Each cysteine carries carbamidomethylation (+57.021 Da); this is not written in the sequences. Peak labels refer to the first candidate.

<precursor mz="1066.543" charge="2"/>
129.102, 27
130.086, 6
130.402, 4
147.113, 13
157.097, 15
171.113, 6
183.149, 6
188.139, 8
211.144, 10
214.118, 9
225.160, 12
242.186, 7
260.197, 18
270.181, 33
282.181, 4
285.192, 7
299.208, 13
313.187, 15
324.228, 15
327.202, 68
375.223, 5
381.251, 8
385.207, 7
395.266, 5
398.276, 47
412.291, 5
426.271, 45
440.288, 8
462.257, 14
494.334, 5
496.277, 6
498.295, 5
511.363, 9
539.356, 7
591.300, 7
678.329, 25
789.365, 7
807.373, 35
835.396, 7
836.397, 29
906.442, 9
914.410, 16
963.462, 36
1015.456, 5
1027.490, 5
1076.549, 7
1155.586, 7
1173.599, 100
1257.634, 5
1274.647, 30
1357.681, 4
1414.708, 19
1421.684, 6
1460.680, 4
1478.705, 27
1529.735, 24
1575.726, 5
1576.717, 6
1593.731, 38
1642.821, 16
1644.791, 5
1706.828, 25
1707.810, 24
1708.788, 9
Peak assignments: a2 129.102, y1-NH3 130.086, y1 147.113, b2 157.097, internal LG 171.113, internal PL-CO 183.149, internal PL 211.144, a3 242.186, y2 260.197, b3 270.181, a4 299.208, b4 327.202, y3 375.223, internal GVID 385.207, a5 398.276, b5 426.271, y4 462.257, internal PLGVE 496.277, a6 511.363, b6 539.356, y5 591.300, y6 678.329, y7-H2O 789.365, y7 807.373, y8 906.442, y9 963.462, y10 1076.549, y11-H2O 1155.586, y11 1173.599, y12 1274.647, y13-CH4SO 1357.681, y14-CH4SO 1414.708, y13 1421.684, y14 1478.705, y15-CH4SO 1529.735, y15-H2O 1575.726, y15-NH3 1576.717, y15 1593.731, y16-CH4SO 1642.821, y16 1706.828
Proposed sequence: GVLGVIDGM[Oxidation]TPLGVESESDIK
Confidence: 99%
Molecular formula: C91H154N22O34S
Calculated monoisotopic mass: 2131.0719 Da
Bonds covered: 19 of 20
Measured neutral mass: 2131.071 Da
Order taken from the database: G1-V2

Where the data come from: Sample details: organism: Metallosphaera javensis; material: whole cells; treatment: none (host monoculture). Digested with trypsin. Setup: Orbitrap Exploris 480, HCD.